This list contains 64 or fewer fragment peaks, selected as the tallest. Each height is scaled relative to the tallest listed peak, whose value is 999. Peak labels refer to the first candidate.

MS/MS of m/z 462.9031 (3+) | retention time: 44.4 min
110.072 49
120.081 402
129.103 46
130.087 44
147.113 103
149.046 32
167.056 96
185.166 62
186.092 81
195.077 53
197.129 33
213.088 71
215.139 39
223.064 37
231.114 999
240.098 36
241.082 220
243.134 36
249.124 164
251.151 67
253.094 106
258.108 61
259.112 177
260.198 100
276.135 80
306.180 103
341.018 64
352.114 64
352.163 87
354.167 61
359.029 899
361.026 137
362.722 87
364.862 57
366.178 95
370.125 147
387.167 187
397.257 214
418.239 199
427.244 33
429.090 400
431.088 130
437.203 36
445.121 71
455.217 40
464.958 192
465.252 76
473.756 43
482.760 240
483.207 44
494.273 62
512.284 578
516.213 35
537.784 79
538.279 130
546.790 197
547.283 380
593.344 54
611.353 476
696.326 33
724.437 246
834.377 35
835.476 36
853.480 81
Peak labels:
147.11: y1 +K
260.20: y2 +L
397.26: y3 +H
512.28: y4 +D
611.35: y5 +V
306.18: y5++
724.44: y6 +L
362.72: y6++
853.48: y7 +E
427.24: y7++
129.10: y1-H2O
130.09: y1-NH3
494.27: y4-H2O
593.34: y5-H2O
835.48: y7-H2O
418.24: y7-H2O++
482.76: y8-H2O++
546.79: y9-H2O++
547.28: y9-NH3++
259.11: b2-H2O
387.17: b3-H2O
516.21: b4-H2O
249.12: a2
215.14: int EL-CO
240.10: int QE-H2O
243.13: int EL
251.15: int HL
253.09: int DH
258.11: int QE
276.14: int FQ
352.16: int VDH
366.18: int DHL
110.07: imm. H
120.08: imm. F
Ranking: {"EFQEELVDHLK": "98%"}
Modifications: none; Formula: C62H95N15O21; Calculated monoisotopic mass: 1385.6827 Da; Matched intensity: 53%; Bond coverage: 7 of 10

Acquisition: Sample origin: Homo sapiens. Digestion protease: trypsin. Spectra were acquired by HCD fragmentation.